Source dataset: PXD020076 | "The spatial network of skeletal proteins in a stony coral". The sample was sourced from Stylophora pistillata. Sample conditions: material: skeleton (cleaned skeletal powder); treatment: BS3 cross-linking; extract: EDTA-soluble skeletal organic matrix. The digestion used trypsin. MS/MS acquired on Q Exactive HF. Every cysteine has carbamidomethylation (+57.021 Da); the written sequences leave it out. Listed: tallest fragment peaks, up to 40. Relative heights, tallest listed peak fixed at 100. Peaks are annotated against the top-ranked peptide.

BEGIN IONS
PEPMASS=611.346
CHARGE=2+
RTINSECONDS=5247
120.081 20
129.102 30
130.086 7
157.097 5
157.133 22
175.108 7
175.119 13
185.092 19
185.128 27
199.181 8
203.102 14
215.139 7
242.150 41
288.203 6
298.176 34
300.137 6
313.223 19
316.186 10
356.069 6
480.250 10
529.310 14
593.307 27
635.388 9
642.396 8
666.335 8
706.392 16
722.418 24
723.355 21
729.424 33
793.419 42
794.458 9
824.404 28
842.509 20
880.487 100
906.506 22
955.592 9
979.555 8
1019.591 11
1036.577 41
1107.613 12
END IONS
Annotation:
175.119	y1 +R
288.203	y2 +I
593.307	y5 +GTM[+15.9949]
706.392	y6 +L
793.419	y7 +S
906.506	y8 +L
1019.591	y9 +L
203.102	b2 +TT
316.186	b3 +L
529.310	y5-CH4SO
642.396	y6-CH4SO
729.424	y7-CH4SO
842.509	y8-CH4SO
955.592	y9-CH4SO
185.092	b2-H2O
298.176	b3-H2O
175.108	a2
Putative IDs: {"TTLLSLGTM[+15.9949]IR": "99%"}
Modified residues: oxidation on M9
Monoisotopic mass: 1220.6799 Da
Explained intensity: 39%
Protein: Apolipophorin (2, A0A2B4RUI0)
Protein positions: 446-456
Protein's organism: Stylophora pistillata
Neutral mass: 1220.677 Da
Order not shown by the fragments: G7-M9